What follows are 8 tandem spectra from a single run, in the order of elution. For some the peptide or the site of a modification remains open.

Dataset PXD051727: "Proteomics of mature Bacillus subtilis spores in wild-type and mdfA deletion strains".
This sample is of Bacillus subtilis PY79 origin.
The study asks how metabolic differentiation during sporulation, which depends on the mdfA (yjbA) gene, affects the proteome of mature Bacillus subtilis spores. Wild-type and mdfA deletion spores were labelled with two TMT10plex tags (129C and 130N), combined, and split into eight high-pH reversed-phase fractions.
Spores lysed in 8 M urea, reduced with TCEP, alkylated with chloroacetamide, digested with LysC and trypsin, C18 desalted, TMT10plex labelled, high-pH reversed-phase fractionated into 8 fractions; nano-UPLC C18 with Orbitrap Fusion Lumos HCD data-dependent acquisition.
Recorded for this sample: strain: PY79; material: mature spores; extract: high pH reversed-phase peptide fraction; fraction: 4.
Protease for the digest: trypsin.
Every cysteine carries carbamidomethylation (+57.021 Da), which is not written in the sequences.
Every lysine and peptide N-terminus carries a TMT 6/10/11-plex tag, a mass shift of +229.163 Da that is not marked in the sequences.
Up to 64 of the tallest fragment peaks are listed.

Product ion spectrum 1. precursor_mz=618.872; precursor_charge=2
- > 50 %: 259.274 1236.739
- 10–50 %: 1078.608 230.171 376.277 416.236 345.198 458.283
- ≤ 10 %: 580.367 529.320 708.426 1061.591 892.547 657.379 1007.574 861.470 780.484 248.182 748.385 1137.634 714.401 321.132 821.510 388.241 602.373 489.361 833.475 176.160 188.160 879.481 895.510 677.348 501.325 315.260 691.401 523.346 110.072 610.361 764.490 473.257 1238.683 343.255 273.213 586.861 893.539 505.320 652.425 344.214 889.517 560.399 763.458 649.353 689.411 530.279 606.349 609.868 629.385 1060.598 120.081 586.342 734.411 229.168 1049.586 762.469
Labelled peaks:
ion	m/z
y1 +K	376.277
y2 +F	523.346
y3 +G	580.367
y4 +Q	708.426
y5 +I	821.510
y6 +A	892.547
b1 +D	345.198
b2 +A	416.236
b3 +I	529.320
b4 +Q	657.379
b5 +G	714.401
b6 +F	861.470
y4-NH3	691.401
a2	388.241
a3	501.325
a4	629.385
a6	833.475
prec-H2O 2+	609.868
prec-NH3 2+	610.361
prec	1236.739
immonium F	120.081
whole tag	230.171
Peptide matches:
- DAIQGFK (firm)
Chemical formula: C51[13C]8H95N11[15N]2O15; Monoisotopic mass: 1235.7280 Da; Matched intensity: 48%; Organism: Bacillus subtilis

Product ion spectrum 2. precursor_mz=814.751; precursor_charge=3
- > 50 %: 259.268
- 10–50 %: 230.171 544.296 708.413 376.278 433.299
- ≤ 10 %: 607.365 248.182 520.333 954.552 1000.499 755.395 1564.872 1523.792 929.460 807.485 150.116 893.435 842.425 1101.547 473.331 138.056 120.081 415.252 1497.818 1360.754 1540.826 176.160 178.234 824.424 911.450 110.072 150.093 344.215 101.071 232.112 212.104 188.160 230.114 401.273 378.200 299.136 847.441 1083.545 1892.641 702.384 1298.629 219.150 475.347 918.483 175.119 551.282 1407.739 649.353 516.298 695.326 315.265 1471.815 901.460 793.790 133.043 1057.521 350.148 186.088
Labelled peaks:
ion	m/z
y1 +K	376.278
y2 +G	433.299
y3 +S	520.333
y4 +S	607.365
y5 +T	708.413
y6 +V	807.485
y7 +F	954.552
y15 2+	901.460
b1 +N	344.215
b2 +A	415.252
b3 +E	544.296
b5 +PN	755.395
b6 +S	842.425
b7 +S	929.460
b8 +A	1000.499
b9 +T	1101.547
b6-H2O	824.424
b7-H2O	911.450
b9-H2O	1083.545
a3	516.298
int PNS	299.136
immonium Q	101.071
immonium F	120.081
immonium C(cam)	133.043
whole tag	230.171
Peptide matches:
- NAEPNSSATQCVFVTSSGK (firm)
Chemical formula: C97[13C]8H170N26[15N]2O36S; Monoisotopic mass: 2441.2262 Da; Matched intensity: 47%; Organism: Bacillus subtilis

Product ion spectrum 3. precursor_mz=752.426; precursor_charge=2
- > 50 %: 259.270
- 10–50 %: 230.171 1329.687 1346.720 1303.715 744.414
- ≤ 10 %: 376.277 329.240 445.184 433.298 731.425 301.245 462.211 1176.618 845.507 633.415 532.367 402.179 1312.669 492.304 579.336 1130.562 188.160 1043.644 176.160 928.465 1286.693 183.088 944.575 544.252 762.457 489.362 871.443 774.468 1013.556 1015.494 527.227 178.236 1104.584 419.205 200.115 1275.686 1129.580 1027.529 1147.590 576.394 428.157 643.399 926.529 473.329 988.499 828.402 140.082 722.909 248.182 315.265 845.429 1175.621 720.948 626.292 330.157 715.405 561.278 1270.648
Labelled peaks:
ion	m/z
y1 +K	376.277
y2 +L	489.362
y3 +S	576.394
y4 +G	633.415
y5 +E	762.457
y8 +YSY	1175.621
b1 +V	329.240
b2 +Y	492.304
b3 +S	579.336
b5 +YE	871.443
b6 +G	928.465
b7 +S	1015.494
a1	301.245
whole tag	230.171
Peptide matches:
- VYSYEGSLK (good)
Chemical formula: C64[13C]8H112N12[15N]2O20; Monoisotopic mass: 1502.8386 Da; Matched intensity: 23%; Organism: Bacillus subtilis

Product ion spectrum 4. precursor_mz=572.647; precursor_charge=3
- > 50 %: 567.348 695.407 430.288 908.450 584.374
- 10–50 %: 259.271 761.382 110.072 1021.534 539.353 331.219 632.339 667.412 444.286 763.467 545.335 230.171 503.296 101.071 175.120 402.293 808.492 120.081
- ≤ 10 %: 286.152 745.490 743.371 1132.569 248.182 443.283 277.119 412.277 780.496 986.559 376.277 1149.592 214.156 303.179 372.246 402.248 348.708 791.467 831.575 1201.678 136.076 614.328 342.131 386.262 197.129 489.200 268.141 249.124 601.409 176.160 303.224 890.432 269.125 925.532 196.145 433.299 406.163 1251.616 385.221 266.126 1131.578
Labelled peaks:
ion	m/z
y1 +R	175.120
y2 +Q	303.179
y3 +V	402.248
y4 +T	503.296
y5 +E	632.339
y6 +E	761.382
y7 +F	908.450
y8 +L	1021.534
y9 +Q	1149.592
b1 +T	331.219
b2 +V	430.288
b3 +H	567.348
b4 +Q	695.407
b5 +L	808.492
y2-NH3	286.152
y3-NH3	385.221
y5-H2O	614.328
y6-H2O	743.371
y7-H2O	890.432
y9-H2O	1131.578
y9-NH3	1132.569
b2-H2O	412.277
b5-NH3	791.467
a1	303.224
a2	402.293
a3	539.353
a4	667.412
a5	780.496
int FE-CO	249.124
int HQ	266.126
int FE	277.119
int FEE	406.163
immonium Q	101.071
immonium H	110.072
immonium F	120.081
whole tag	230.171
Peptide matches:
- TVHQLFEETVQR (firm)
Chemical formula: C73[13C]4H123N20[15N]O23; Monoisotopic mass: 1714.9205 Da; Matched intensity: 74%; Organism: Bacillus subtilis

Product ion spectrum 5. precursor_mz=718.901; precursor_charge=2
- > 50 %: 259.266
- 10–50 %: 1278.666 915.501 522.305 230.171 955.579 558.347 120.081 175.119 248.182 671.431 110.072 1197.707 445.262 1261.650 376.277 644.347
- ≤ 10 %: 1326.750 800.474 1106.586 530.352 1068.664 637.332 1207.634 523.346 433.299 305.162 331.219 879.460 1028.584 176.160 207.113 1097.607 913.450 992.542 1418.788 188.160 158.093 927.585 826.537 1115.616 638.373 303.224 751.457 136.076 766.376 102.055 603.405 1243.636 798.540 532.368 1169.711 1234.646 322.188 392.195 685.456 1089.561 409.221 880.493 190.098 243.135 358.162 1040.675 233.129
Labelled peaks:
ion	m/z
y1 +R	175.119
y2 +F	322.188
y3 +S	409.221
y4 +L	522.305
y5 +D	637.332
y6 +E	766.376
y7 +L	879.460
y8 +L	992.542
y9 +N	1106.586
b1 +T	331.219
b2 +N	445.262
b3 +L	558.347
b4 +L	671.431
b5 +E	800.474
b6 +D	915.501
b7 +L	1028.584
b8 +S	1115.616
y1-NH3	158.093
y2-NH3	305.162
y3-NH3	392.195
y9-NH3	1089.561
b8-H2O	1097.607
a1	303.224
a3	530.352
int LED	358.162
immonium E	102.055
immonium F	120.081
whole tag	230.171
Peptide matches:
- TNLLEDLSFR (firm)
Chemical formula: C61[13C]4H106N15[15N]O20; Monoisotopic mass: 1435.7874 Da; Matched intensity: 44%; Organism: Bacillus subtilis

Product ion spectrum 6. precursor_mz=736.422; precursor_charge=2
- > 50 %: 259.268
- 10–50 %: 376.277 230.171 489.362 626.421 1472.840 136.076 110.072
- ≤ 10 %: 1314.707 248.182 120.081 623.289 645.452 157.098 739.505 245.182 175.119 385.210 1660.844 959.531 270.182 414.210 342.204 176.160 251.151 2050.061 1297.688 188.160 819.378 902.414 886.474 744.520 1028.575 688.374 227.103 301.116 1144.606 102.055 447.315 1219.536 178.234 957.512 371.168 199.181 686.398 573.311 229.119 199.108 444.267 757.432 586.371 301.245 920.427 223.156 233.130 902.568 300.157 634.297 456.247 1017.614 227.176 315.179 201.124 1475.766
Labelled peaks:
ion	m/z
y1 +R	175.119
y5	586.371
y9	1028.575
b2 +VD	444.267
b3 +E	573.311
b4 +L	686.398
b5 +A	757.432
b6 +E	886.474
b7 +A	957.512
a1	301.245
immonium E	102.055
whole tag	230.171
Peptide matches:
- VDELAEALNLR (good)
Chemical formula: C61[13C]4H111N16[15N]O21; Monoisotopic mass: 1470.8245 Da; Matched intensity: 14%; Organism: Bacillus subtilis

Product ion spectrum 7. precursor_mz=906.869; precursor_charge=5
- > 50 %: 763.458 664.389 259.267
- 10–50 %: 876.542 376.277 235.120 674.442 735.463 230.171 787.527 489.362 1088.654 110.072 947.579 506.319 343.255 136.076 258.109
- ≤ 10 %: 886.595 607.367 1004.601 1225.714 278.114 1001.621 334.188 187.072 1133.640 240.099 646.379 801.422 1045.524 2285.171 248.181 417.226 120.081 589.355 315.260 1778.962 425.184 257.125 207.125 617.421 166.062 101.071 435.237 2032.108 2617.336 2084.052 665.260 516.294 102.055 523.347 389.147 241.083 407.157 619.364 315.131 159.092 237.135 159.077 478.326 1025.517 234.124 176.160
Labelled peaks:
ion	m/z
y1 +K	376.277
y2 +L	489.362
y3 +Q	617.421
y4 +G	674.442
y5 +L	787.527
y6 +V	886.595
y7 +D	1001.621
y8 +S	1088.654
y9 +H	1225.714
y17	2084.052
y22	2617.336
b1 +L	343.255
b2 +Y	506.319
b3 +T	607.367
b4 +G	664.389
b5 +V	763.458
b6 +L	876.542
b7 +A	947.579
b8 +G	1004.601
b9 +E	1133.640
b3-H2O	589.355
b4-H2O	646.379
a1	315.260
a2	478.326
a5	735.463
int TG	159.077
int GE	187.072
int PH-CO	207.125
int PH	235.120
int HV	237.135
int EQ-H2O	240.099
int EQ	258.109
int YN	278.114
int GEQ	315.131
int VPH	334.188
int EYN-H2O	389.147
int EYN	407.157
int YNF	425.184
int PHVT	435.237
immonium Q	101.071
immonium E	102.055
immonium H	110.072
immonium F	120.081
immonium Y	136.076
whole tag	230.171
Peptide matches:
- LYTGVLAGEQEYNFVPHVTVGQNLSDDEHSDVLGQLK (firm)
Chemical formula: C196[13C]8H315N49[15N]2O65; Monoisotopic mass: 4529.3120 Da; Matched intensity: 84%; Organism: Bacillus subtilis

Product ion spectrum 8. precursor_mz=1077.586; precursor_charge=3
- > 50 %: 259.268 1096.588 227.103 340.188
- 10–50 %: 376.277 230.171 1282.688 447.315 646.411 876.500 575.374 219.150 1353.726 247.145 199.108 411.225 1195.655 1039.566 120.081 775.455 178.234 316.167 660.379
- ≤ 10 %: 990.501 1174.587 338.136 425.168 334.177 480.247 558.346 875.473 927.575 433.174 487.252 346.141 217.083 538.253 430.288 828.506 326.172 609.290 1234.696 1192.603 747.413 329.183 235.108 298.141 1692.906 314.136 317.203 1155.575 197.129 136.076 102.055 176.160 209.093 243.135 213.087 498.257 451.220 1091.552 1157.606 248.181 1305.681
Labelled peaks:
ion	m/z
y1 +K	376.277
b6	828.506
b7 +V	927.575
y3-H2O	558.346
immonium E	102.055
immonium F	120.081
whole tag	230.171
Peptide matches:
- LIVTDGVFSM(ox)DGNIAPLPDIVELAEK (tentative)
- GTKDSTKDGPETPAQDNPAQEK (speculative)
- LIVTDGVFSM(ox)DGNIAPLPDIVELEAK (speculative)